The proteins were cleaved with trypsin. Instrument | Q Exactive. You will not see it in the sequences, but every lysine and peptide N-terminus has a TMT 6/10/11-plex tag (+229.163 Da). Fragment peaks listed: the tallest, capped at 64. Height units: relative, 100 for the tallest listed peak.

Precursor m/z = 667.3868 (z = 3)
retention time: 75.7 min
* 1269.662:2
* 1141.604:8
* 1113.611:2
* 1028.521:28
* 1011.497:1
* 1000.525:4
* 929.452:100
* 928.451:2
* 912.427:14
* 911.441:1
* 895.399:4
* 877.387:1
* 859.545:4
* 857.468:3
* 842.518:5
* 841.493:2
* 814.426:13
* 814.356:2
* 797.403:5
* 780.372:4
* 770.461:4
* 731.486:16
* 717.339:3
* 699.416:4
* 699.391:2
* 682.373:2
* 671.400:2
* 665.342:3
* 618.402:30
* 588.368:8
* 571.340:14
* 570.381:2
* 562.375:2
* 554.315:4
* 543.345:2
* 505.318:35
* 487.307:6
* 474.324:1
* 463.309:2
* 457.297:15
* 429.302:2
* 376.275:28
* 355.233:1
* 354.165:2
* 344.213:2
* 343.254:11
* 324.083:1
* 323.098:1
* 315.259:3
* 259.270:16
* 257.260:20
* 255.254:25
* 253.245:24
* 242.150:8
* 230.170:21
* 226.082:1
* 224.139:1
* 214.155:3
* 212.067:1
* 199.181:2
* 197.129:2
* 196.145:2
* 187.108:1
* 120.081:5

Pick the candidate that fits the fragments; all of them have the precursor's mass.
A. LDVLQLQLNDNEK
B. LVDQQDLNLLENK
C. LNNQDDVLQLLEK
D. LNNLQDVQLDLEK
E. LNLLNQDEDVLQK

(C)

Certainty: very strong, 99%
Peak assignments:
* 214.155 = internal-LQ-CO
* 230.170 = cleaved tag
* 242.150 = internal-LQ
* 315.259 = a1
* 343.254 = b1
* 355.233 = internal-LQL
* 376.275 = y1
* 429.302 = a2
* 457.297 = b2
* 487.307 = y2-H2O
* 505.318 = y2
* 543.345 = a3
* 554.315 = b3-NH3
* 571.340 = b3
* 618.402 = y3
* 682.373 = b4-NH3
* 731.486 = y4
* 797.403 = b5-NH3
* 814.426 = b5
* 842.518 = y5-NH3
* 859.545 = y5
* 911.441 = b6-H2O
* 912.427 = b6-NH3
* 929.452 = b6
* 1000.525 = a7
* 1011.497 = b7-NH3
* 1028.521 = b7
* 1113.611 = a8
* 1141.604 = b8
* 1269.662 = b9